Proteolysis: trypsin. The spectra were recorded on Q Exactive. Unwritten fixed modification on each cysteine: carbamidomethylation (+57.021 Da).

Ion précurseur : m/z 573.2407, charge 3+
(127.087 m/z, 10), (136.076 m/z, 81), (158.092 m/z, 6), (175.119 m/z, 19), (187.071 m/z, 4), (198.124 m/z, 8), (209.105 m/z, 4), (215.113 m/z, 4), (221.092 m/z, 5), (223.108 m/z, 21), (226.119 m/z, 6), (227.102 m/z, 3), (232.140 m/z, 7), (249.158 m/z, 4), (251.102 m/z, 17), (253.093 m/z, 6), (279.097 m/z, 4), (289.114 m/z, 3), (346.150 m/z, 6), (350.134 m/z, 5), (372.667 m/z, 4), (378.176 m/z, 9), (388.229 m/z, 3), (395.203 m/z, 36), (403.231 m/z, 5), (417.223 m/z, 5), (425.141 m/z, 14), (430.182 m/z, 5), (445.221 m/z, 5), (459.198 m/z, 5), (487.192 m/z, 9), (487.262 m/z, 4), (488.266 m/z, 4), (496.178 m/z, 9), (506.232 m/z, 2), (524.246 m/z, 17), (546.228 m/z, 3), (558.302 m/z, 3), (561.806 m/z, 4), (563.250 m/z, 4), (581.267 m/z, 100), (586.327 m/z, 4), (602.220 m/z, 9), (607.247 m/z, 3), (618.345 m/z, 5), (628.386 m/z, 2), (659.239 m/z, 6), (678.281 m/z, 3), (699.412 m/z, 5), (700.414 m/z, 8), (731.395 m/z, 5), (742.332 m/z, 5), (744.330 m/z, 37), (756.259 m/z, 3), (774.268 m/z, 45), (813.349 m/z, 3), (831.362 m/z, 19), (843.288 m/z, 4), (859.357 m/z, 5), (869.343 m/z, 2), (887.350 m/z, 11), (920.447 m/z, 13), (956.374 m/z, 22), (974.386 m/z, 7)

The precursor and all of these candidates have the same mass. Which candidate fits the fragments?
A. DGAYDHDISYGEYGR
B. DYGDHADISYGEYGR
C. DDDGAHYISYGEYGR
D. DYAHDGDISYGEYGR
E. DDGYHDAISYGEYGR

DYAHDGDISYGEYGR, candidate D.

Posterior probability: 99%
Matched peaks: 175.119 (y_1), 232.140 (y_2), 395.203 (y_3), 524.246 (y_4), 581.267 (y_5), 744.330 (y_6), 372.667 (y_6++), 831.362 (y_7), 279.097 (b_2), 350.134 (b_3), 487.192 (b_4), 602.220 (b_5), 659.239 (b_6), 774.268 (b_7), 887.350 (b_8), 974.386 (b_9), 158.092 (y_1-NH3), 215.113 (y_2-NH3), 378.176 (y_3-NH3), 506.232 (y_4-H2O), 813.349 (y_7-H2O), 756.259 (b_7-H2O), 869.343 (b_8-H2O), 956.374 (b_9-H2O), 251.102 (a_2), 459.198 (a_4), 859.357 (prec++), 187.071 (internal GE), 209.105 (internal AH), 221.092 (internal YG), 253.093 (internal HD), 425.141 (internal HDGD), 136.076 (Imm-Y)